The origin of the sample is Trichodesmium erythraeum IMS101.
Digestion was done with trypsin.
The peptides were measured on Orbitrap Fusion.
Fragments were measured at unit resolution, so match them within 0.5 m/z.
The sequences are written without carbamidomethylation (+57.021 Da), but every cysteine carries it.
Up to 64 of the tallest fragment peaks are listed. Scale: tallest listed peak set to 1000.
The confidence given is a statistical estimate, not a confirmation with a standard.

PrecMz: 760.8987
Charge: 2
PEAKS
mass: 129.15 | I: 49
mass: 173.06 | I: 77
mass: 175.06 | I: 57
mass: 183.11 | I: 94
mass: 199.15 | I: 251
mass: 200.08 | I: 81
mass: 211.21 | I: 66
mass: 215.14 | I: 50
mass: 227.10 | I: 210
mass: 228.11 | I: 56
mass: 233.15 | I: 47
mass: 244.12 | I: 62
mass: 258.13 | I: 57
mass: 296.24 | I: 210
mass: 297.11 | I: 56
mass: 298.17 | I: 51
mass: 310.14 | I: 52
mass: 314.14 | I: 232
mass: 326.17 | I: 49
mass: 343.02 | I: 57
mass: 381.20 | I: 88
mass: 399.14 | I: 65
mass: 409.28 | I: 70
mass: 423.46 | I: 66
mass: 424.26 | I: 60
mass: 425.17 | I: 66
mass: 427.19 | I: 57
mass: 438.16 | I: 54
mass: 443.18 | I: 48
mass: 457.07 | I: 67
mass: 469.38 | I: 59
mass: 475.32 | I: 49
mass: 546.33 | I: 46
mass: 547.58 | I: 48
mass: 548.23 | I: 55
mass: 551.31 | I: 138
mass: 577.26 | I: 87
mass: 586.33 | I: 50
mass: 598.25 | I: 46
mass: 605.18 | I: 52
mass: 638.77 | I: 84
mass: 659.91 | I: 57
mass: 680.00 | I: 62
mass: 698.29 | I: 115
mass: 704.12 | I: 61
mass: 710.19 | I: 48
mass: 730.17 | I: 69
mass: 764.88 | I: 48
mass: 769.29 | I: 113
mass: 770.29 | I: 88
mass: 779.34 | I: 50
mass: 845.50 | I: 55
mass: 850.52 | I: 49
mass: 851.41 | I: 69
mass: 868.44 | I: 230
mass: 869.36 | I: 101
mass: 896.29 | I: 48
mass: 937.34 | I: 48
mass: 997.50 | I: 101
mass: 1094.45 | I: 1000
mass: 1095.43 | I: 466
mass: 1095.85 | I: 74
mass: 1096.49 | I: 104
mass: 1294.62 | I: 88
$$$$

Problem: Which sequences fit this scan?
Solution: LLSLPEVGGWYMR
Confidence in the match: 99%

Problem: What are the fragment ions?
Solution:
y9 1094.45
y9+i 1095.43
a2 199.15
b3 314.14
y7 868.44
b3-H2O 296.24
b2 227.10
y6 769.29
y8 997.50
y7+i 869.36
y11 1294.62
y11-H2O²⁺ 638.77
b4-H2O 409.28
y7-NH3 851.41
b4 427.19
y1 175.06

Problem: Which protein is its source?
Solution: arsenite-transporting ATPase (Tery_0013, Q11AD6), residues 141 to 153.

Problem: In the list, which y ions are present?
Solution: y1, y6, y7, y8, y9 and y11.

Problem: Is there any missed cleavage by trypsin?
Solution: The peptide contains none.